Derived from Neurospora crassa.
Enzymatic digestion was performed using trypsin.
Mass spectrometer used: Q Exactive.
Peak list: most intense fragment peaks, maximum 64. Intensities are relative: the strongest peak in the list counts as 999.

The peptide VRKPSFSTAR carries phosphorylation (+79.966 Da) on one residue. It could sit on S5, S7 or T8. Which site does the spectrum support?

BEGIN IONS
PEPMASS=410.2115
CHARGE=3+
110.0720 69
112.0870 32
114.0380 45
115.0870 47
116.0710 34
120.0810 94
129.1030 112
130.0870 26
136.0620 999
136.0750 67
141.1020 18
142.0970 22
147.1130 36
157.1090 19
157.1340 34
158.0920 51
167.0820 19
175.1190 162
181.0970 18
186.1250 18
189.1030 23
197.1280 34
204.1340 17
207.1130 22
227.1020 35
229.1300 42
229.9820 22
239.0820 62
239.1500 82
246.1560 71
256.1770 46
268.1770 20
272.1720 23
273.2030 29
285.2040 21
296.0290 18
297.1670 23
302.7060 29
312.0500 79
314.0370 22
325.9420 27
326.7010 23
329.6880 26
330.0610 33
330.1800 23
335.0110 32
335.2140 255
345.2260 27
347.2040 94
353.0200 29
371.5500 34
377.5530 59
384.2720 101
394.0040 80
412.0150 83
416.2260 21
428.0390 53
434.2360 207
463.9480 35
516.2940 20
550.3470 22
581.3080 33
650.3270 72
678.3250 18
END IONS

Ion evidence (y4+ at 434.2360 and y5+ at 581.3080) fits S5, not S7. The evidence from y3+ at 347.2040, y4+ at 434.2360 and y5+ at 581.3080 fits S5 and not T8. The site turns out to be S5: VRKPS(+79.97)FSTAR.

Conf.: 98%
Peak labels:
* 434.2360 = y4+
* 175.1190 = y1+
* 384.2720 = b3+
* 120.0810 = b2-NH3++
* 347.2040 = y3+
* 239.1500 = b2-NH3+
* 650.3270 = y6-H3PO4+
* 246.1560 = y2+
* 377.5530 = precursor-H3PO4+++
* 158.0920 = y1-NH3+
* 256.1770 = b2+
* 229.1300 = y2-NH3+
* 581.3080 = y5+
* 112.0870 = R-NH3 immonium
* 330.1800 = y3-NH3+
* 550.3470 = b5-H3PO4+
* 416.2260 = y4-H2O+
* 516.2940 = y9-H3PO4++
* 157.1090 = y1-H2O+